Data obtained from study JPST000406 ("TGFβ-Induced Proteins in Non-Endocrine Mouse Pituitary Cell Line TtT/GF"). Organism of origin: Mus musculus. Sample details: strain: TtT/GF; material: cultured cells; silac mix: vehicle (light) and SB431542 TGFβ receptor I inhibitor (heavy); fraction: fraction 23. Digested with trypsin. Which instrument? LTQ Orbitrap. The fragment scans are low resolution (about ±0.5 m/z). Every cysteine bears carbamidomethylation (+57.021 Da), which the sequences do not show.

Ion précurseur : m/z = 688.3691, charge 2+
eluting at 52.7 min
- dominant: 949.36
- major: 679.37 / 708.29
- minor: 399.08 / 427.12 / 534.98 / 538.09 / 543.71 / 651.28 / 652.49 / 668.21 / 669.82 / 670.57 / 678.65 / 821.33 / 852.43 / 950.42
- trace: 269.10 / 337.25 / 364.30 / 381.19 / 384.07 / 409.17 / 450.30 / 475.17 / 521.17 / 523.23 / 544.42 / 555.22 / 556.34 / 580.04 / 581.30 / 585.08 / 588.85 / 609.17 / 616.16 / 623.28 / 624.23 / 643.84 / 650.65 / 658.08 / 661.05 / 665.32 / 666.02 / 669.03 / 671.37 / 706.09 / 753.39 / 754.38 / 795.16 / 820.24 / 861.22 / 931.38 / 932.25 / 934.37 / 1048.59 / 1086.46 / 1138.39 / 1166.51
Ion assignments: a4 = 399.08, b4-18 = 409.17, b4 = 427.12, y10-18^2 = 534.98, y10^2 = 543.71, y5 = 581.30, parent-18^2 = 679.37, y7 = 753.39, y7 isotope = 754.38, y8 = 852.43, y9 = 949.36, y9 isotope = 950.42, y10 = 1086.46, b11 = 1138.39
What it could be: {"ASMHPVTAMLVGR(+6.02)": "confident, 99%"}
Molecular formula: C52[13C]6H100N18O16S2 | Matched intensity: 60% | Cleavages seen: 6 of 12 | From protein: Leukotriene A-4 hydrolase (Lta4h, P24527) | Residues: 594-606 | Taxon: Mus musculus | Residues the ladder does not order: A1-M3, T7-A8, M9-V11, G12-R13